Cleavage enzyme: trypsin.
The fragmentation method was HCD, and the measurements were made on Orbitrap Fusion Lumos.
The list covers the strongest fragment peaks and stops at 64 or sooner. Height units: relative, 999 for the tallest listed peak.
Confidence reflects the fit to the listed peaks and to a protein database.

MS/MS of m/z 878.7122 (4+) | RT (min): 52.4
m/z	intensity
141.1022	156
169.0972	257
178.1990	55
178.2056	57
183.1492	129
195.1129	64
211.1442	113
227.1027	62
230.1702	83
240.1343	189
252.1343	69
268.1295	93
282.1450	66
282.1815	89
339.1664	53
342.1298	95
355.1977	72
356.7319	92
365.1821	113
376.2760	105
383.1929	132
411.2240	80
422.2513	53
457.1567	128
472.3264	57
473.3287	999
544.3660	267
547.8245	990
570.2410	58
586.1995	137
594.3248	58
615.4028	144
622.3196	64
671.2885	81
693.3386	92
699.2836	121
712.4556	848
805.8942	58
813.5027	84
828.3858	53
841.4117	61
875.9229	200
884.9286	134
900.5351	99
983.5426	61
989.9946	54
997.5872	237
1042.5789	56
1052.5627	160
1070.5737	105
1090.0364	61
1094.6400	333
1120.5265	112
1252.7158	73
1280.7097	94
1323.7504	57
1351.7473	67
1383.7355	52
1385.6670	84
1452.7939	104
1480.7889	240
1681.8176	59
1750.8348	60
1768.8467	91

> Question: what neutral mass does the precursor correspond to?
3510.820 Da, found by subtracting 1.00728 from the m/z and multiplying the difference by 4.

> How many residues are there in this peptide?
34 residues.

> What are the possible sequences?
LPEDDEPPARPPAPAGASPLAEPAAPPSTPAAPK(+229.16)
Estimated confidence: high

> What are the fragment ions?
m/z 376.2760: y1 +K(+229.16)
m/z 473.3287: y2 +P
m/z 544.3660: y3 +A
m/z 615.4028: y4 +A
m/z 712.4556: y5 +P
m/z 356.7319: y5++
m/z 813.5027: y6 +T
m/z 900.5351: y7 +S
m/z 997.5872: y8 +P
m/z 1094.6400: y9 +P
m/z 547.8245: y9++
m/z 211.1442: b2 +LP
m/z 570.2410: b5 +EDD
m/z 699.2836: b6 +E
m/z 1120.5265: b10
m/z 1385.6670: b13 +PPA
m/z 693.3386: b13++
m/z 805.8942: b16++ +PAG
m/z 1681.8176: b17 +A
m/z 841.4117: b17++
m/z 1768.8467: b18 +S
m/z 884.9286: b18++
m/z 989.9946: b20++ +PL
m/z 1090.0364: b22++ +AE
m/z 1750.8348: b18-H2O
m/z 875.9229: b18-H2O++
m/z 183.1492: a2
m/z 671.2885: a6
m/z 141.1022: PA-CO internal
m/z 169.0972: PA internal
m/z 195.1129: PP internal
m/z 227.1027: PE internal
m/z 240.1343: APA internal
m/z 282.1450: PPS internal
m/z 282.1815: PLA internal
m/z 342.1298: PED internal
m/z 383.1929: PPST internal
m/z 411.2240: PLAE internal
m/z 422.2513: PPAR internal
m/z 457.1567: PEDD internal
m/z 586.1995: PEDDE internal
m/z 230.1702: intact tag